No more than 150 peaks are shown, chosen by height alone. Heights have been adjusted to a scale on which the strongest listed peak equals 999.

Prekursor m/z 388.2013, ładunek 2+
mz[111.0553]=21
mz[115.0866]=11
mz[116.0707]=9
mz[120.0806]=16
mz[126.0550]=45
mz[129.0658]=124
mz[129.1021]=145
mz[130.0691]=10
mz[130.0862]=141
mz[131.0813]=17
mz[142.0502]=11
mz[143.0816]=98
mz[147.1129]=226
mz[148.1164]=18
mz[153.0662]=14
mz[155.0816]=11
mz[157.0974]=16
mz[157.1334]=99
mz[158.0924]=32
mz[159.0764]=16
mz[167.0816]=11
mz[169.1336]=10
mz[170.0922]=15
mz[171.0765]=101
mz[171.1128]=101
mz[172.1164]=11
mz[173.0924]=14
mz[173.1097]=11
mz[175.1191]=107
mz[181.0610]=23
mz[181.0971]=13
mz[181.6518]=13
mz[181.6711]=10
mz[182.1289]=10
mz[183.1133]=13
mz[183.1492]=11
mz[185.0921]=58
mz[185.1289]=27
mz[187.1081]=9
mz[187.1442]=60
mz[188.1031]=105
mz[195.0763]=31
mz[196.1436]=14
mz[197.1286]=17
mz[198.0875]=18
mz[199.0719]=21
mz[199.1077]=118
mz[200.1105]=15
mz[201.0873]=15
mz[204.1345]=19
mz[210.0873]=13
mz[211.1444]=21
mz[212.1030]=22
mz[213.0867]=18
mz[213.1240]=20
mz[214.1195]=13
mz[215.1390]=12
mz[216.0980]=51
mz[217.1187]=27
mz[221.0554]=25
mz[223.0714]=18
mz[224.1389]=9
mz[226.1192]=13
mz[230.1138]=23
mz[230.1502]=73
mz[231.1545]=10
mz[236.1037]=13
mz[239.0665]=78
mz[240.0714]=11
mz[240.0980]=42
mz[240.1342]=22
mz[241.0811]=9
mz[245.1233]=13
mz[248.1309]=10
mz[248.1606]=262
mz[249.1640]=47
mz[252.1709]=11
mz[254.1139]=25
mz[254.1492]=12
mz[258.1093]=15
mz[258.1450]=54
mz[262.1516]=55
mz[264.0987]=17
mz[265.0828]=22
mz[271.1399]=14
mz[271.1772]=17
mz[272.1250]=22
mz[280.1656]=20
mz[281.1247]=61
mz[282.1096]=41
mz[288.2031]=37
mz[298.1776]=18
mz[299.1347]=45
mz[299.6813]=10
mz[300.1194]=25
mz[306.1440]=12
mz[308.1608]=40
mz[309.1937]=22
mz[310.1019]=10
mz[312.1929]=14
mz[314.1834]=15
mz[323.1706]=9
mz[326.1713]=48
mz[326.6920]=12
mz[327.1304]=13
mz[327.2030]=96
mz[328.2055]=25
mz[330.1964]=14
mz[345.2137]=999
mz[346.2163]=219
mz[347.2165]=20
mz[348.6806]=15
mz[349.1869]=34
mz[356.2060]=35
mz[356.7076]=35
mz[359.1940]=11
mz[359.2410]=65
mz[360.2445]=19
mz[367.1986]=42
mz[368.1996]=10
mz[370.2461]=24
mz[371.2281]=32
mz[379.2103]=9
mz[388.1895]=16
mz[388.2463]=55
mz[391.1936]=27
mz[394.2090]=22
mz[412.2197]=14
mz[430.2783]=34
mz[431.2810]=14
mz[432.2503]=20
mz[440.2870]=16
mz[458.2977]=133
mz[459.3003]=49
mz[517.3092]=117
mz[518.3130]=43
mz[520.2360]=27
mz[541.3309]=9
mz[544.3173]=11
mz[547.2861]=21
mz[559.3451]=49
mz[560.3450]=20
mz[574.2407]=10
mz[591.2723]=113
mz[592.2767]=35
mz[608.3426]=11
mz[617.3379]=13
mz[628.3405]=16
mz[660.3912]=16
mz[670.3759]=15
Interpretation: ALAEESR - 0.90
Modified residues: none
Elemental formula: C31H54N10O13
Share of listed intensity explained: 9%
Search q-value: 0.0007
Protein's organism: Mycobacterium tuberculosis
Neutral mass: 774.388 Da
Order not shown by the fragments: A1-L2
Peaks accounted for:
591.27 y5+
175.12 y1+
157.13 a2+
262.15 y2+
367.20 b4-H2O+
592.28 y5+ M+1
158.09 y1-NH3+
185.13 b2+
391.19 y3+
520.24 y4+
245.12 y2-NH3+
368.20 b4-H2O+ M+1
Another precursor seems to contribute: NTTIPTK/2 at m/z 387.72, with y1+ 147.11, b2+ 216.10, y2+ 248.16, y3+ 345.21, y4+ 458.30, y5+ 559.35, y6+ 660.39

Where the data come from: The analysed material came from Mycobacterium tuberculosis H37Rv. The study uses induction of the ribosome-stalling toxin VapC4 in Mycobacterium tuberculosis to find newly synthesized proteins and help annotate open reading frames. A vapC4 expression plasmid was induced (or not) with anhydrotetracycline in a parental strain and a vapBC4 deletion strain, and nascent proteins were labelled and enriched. Cleavage enzyme: trypsin. Measurements were performed with Orbitrap Eclipse as the instrument.